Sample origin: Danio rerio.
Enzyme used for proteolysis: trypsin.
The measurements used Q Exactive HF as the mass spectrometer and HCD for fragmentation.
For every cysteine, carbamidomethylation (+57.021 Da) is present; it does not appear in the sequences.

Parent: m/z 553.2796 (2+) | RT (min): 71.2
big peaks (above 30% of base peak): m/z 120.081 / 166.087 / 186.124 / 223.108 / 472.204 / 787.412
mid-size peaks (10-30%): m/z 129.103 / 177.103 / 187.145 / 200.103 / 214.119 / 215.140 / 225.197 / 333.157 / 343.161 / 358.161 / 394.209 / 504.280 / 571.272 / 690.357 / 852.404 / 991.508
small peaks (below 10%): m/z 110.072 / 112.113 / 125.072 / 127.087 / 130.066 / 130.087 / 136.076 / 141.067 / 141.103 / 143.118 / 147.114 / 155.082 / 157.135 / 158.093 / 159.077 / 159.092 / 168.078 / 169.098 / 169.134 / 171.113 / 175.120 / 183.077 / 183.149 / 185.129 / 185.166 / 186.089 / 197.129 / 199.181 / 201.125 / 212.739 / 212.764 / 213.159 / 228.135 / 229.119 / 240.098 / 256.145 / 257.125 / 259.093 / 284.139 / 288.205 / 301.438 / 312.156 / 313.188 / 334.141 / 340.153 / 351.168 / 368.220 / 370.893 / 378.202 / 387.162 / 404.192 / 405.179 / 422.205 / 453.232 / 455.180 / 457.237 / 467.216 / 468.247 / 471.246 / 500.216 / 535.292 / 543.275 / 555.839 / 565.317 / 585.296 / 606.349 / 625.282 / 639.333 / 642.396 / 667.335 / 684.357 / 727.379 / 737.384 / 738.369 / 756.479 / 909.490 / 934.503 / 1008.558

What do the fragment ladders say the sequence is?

Since the precursor at m/z 553.2796 has charge 2+, its neutral mass is 1104.545 Da.

y-ion ladder, read starting at the C-terminus, from H2O plus a proton (19.018):
y1 166.087: +147.069 = F
y2 223.108: +57.021 = G
y3 351.168: +128.060 = Q
y4 422.205: +71.037 = A
y5 535.292: +113.087 = L/I
y? 991.508: +456.216 = a stretch that the mass alone does not identify
Whole peptide (MH+) minus the last y ion: 114.04 = N

The b ladder begins at 1.007 (a proton) and is read from the N-terminus:
b2 214.119: +213.112 = perhaps G + R, or N + V (order unknown)
b3 343.161: +129.042 = E
b4 472.204: +129.043 = E
b5 571.272: +99.068 = V
b6 684.357: +113.085 = L/I

Joining the ladders at b 214.119 and y 991.508: 99.07 = V

The spectrum is assigned to NVEEVIAQGF, calculated mass 1104.545 Da. The ladders do not distinguish L from I.

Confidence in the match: 0.99
Assigned peaks:
166.09,y1 +F
223.11,y2 +G
351.17,y3 +Q
422.21,y4 +A
535.29,y5 +I
991.51,y9
214.12,b2 +NV
343.16,b3 +E
472.20,b4 +E
571.27,b5 +V
684.36,b6 +I
333.16,y3-H2O
334.14,y3-NH3
404.19,y4-H2O
405.18,y4-NH3
455.18,b4-NH3
667.34,b6-NH3
737.38,b7-H2O
738.37,b7-NH3
186.12,a2
543.28,a5
157.14,int(IA-CO)
158.09,int(QG-CO)
185.13,int(IA)
185.17,int(VI-CO)
186.09,int(QG)
200.10,int(AQ)
201.13,int(VE-CO)
213.16,int(VI)
229.12,int(VE)
257.13,int(AQG)
259.09,int(EE)
313.19,int(IAQ)
340.15,int(VEE-H2O)
358.16,int(VEE)
471.25,int(EEVI)
120.08,imm. F